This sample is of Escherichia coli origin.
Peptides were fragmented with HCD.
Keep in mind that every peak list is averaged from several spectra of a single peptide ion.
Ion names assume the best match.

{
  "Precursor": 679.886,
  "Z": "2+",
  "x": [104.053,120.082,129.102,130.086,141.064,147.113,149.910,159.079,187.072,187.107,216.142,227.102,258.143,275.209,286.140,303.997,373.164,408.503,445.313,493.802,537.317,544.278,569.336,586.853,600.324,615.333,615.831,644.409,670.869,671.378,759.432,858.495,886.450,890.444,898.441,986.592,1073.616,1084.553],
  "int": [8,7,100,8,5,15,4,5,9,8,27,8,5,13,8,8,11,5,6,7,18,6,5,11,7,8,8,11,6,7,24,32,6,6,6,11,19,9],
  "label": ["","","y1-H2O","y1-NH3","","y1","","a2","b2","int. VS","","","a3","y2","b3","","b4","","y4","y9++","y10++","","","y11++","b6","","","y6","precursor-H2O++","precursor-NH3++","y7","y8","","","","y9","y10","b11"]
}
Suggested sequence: ADVSKVDQAGLKK
Certainty: almost certain, 99%
Molecular formula: C58H103N17O20
Monoisotopic mass: 1357.7565 Da
Taxon: Escherichia coli
Residues whose order the peaks leave open: A1-D2, Q8-A9, G10-L11